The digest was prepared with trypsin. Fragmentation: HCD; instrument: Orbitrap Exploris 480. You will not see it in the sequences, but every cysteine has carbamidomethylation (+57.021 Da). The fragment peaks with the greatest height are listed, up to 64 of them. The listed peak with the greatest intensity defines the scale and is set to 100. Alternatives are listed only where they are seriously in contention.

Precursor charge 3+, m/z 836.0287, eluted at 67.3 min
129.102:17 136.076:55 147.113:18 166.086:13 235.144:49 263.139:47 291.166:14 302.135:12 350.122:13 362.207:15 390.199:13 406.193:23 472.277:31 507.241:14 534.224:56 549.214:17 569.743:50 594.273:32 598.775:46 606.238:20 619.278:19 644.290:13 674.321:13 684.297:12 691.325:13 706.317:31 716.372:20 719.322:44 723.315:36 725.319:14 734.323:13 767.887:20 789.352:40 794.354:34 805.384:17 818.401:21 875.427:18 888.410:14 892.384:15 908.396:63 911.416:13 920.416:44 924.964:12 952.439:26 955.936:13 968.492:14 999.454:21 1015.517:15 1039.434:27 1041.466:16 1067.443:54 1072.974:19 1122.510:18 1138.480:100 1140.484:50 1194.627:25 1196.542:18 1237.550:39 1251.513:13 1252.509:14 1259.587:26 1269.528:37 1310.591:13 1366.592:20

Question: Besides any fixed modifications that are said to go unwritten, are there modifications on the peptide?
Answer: Yes, it bears deamidation on N20.

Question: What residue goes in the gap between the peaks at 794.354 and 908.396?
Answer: The separation is 114.042, consistent with asparagine (N) at residue mass 114.043.

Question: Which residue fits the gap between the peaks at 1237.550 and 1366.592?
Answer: The separation is 129.042, consistent with glutamate (E) at residue mass 129.043.

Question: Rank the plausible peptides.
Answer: RPDGTFDYDAVETMNAESTN[+0.9840]GSK
Confidence: 98%
Also possible: none close

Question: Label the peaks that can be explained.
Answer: y1-H2O at 129.102; imm Y at 136.076; y1 at 147.113; y3 at 291.166; y4 at 406.193; y5 at 507.241; b9 2+ at 534.224; b10 2+ at 569.743; y6 at 594.273; b11 2+ at 619.278; b6 at 674.321; y7 at 723.315; b13-H2O 2+ at 725.319; b13 2+ at 734.323; b7 at 789.352; y8 at 794.354; b16 2+ at 892.384; y9 at 908.396; y10 at 1039.434; b9 at 1067.443; b10 at 1138.480; y11 at 1140.484; b11 at 1237.550; y12-H2O at 1251.513; y12-NH3 at 1252.509; y12 at 1269.528; b12 at 1366.592

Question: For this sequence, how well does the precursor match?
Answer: The mass error is +1.6 ppm, as the calculated m/z is 836.0273.

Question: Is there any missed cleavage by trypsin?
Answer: None.

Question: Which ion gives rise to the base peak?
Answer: For m/z 1138.480, the assignment is b10: the first 10 residues (RPDGTFDYDA), charge 1+.

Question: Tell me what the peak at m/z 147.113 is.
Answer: You are looking at y1 at m/z 147.113, which corresponds to the last residue (K), charge 1+.